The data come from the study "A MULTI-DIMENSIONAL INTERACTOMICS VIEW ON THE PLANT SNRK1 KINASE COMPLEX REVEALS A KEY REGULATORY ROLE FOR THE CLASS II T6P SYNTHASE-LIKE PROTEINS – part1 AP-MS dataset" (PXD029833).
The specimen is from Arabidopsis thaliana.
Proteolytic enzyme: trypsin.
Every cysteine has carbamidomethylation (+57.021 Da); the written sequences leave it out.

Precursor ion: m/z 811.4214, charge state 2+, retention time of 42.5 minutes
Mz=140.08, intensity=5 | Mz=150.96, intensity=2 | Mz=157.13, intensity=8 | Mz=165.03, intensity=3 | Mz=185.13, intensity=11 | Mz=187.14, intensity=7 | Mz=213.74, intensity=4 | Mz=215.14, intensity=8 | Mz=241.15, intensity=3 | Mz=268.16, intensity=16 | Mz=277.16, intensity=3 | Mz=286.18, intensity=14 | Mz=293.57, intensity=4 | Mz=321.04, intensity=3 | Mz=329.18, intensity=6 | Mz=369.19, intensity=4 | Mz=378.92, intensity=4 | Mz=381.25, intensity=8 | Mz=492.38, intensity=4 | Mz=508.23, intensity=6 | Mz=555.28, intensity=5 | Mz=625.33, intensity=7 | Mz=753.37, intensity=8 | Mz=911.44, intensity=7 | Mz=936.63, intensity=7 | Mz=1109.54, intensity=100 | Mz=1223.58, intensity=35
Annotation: {"753.37": "y6", "911.44": "y8 +SA", "1109.54": "y10 +PT", "555.28": "y10^2", "1223.58": "y11 +N", "185.13": "b2 +AI", "286.18": "b3 +T", "268.16": "b3-H2O", "381.25": "b4-H2O", "157.13": "a2", "187.14": "internal IT-CO", "215.14": "internal IT", "329.18": "internal TLN"}
Peptide: AITLNPTSAIMYGNR
Match probability: 90%
Molecular formula: C70H116N20O22S; Precursor error: -0.7 ppm; Bond coverage: 6 of 14